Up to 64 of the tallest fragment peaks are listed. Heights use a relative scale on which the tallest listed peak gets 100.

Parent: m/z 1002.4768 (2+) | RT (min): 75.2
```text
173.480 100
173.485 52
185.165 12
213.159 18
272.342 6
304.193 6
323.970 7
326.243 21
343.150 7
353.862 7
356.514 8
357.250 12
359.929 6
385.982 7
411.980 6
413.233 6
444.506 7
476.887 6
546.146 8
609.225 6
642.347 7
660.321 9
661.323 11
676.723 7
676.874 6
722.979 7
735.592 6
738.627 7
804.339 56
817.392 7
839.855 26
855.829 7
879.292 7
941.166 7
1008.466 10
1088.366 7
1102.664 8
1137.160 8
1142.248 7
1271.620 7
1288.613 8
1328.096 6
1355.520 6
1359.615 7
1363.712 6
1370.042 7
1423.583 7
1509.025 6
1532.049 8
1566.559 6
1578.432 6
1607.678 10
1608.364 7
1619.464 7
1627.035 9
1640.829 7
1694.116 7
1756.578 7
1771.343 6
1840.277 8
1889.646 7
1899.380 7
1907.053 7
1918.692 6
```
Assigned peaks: 357.250 (y3), 1008.466 (y10), 1607.678 (y15), 804.339 (y15 2+), 839.855 (y16 2+), 213.159 (b2), 326.243 (b3), 185.165 (a2)
Peptide call: VIIAPEDEEGGDSGDYPLK - strong
PTMs: none | Formula: C87H134N20O34 | Theoretical neutral mass: 2002.9371 Da | Explained intensity: 24% | Bond coverage: 5 of 18 | Source protein: RWD domain-containing protein (CHLRE_03g201776v5, A0A2K3DZN2) | Protein positions: 42-60 | Protein's organism: Chlamydomonas reinhardtii | Observed mass: 2002.939 Da | Order not shown by the fragments: V1-I2, P5-E9, G10-Y16, P17-K19

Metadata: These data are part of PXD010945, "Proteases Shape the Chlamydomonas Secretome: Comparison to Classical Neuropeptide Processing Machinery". The biological source of the sample is Chlamydomonas reinhardtii. Sample details: material: soluble secretome of mating gametes; extract: SDS-PAGE gel slice, tryptic digest. Proteins were digested with trypsin. MS2 spectra: HCD, acquired on Orbitrap Fusion.